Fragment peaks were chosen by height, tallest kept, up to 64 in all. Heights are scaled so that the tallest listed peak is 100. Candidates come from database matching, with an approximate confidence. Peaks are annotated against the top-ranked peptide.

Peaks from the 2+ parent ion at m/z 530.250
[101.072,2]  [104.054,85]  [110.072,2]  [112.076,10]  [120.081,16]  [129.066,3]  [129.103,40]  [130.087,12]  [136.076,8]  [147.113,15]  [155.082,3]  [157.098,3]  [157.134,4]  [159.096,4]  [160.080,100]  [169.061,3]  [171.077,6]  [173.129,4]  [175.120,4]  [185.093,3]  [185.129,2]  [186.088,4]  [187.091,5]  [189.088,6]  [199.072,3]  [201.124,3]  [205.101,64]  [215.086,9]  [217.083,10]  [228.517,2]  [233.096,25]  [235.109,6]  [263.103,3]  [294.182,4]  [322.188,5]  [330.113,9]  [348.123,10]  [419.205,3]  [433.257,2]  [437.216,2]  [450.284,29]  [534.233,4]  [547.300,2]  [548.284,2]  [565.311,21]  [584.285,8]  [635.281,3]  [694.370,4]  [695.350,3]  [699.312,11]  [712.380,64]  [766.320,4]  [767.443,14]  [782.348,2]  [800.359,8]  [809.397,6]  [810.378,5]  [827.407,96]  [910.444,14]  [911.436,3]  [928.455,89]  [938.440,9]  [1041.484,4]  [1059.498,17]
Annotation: y1 +K at 147.113, y2 +F at 294.182, y3 +R at 450.284, y4 +D at 565.311, y5 +F at 712.380, y6 +D at 827.407, y7 +T at 928.455, b2 +MT at 233.096, b3 +D at 348.123, b6 +FDR at 766.320, y1-18 at 129.103, y1-17 at 130.087, y3-17 at 433.257, y4-18 at 547.300, y4-17 at 548.284, y5-18 at 694.370, y5-17 at 695.350, y6-18 at 809.397, y6-17 at 810.378, y7-18 at 910.444, y7-17 at 911.436, b2-18 at 215.086, b3-18 at 330.113, a2 at 205.101, p at 1059.498, int(TD-28) at 189.088, int(TD-18) at 199.072, int(TD) at 217.083, int(DF-28) at 235.109, int(DF) at 263.103, int(FDR) at 419.205, int(DFDR) at 534.233, imm(M) at 104.054, imm(F) at 120.081
Interpretation: MTDFDRFK [0.99]
Modified residues: none
Chemical formula: C47H70N12O14S
Calculated monoisotopic mass: 1058.4855 Da
Intensity explained: 74%
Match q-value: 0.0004

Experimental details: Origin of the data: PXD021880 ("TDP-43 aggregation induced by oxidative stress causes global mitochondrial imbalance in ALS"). The sample comes from Mus musculus. Digestion: trypsin. Instrument = Q Exactive HF. Fragment peaks have been charge-reduced to 1+ wherever their charge could be determined.